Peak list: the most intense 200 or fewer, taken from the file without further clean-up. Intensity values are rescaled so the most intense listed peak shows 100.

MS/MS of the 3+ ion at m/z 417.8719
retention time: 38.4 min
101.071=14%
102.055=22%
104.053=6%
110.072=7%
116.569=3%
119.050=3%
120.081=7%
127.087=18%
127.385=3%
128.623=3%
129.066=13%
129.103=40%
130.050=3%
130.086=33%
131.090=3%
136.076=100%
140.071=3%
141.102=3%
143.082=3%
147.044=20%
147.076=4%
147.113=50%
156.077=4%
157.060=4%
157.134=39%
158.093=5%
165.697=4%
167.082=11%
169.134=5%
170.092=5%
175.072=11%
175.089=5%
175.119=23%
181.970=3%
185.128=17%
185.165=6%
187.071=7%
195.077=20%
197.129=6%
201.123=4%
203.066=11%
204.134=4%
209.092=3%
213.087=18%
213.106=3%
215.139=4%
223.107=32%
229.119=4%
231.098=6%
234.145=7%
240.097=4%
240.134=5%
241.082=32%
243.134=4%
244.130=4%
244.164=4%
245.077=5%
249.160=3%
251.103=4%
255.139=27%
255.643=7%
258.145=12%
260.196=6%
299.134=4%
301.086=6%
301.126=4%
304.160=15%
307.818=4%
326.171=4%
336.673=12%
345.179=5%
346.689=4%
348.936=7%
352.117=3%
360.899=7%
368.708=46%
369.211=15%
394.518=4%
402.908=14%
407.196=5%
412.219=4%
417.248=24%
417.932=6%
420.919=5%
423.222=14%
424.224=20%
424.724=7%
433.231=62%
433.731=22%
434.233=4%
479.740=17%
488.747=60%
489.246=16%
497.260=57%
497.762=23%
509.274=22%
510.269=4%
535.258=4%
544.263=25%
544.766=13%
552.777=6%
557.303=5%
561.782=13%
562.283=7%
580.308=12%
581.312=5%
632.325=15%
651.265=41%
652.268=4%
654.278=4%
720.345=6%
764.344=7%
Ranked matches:
- EEQERYIER [99%]
Mods: none
Elemental formula: C52H82N16O20
Protein match: Differentially expressed in FDCP 6 homolog (DEF6, Q9H4E7)
Location: 478-486
Protein's organism: Homo sapiens
Order not fixed by the main ion series: Y6-I7
Annotation: 101.071 Q immonium; 102.055 a1; 136.076 Y immonium; 158.093 y1-NH3; 175.119 y1; 231.098 a2; 241.082 b2-H2O; 304.160 y2; 368.708 y5^2+; 369.211 y5^2+ isotope; 424.224 y6-H2O^2+; 424.724 y6-H2O^2+ isotope; 433.231 y6^2+; 433.731 y6^2+ isotope; 434.233 y6^2+ 2nd isotope; 488.747 y7-NH3^2+; 489.246 y7-NH3^2+ isotope; 497.260 y7^2+; 497.762 y7^2+ isotope; 552.777 y8-H2O^2+; 561.782 y8^2+; 562.283 y8^2+ isotope; 580.308 y4; 581.312 y4 isotope; 654.278 b5-H2O

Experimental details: In terms of species, the sample is from Homo sapiens. Conditions of this sample: material: colorectal tissue, microdissected cells (FFPE); clinical group: adenoma. Digestion of the proteins employed trypsin. Fragmentation by HCD.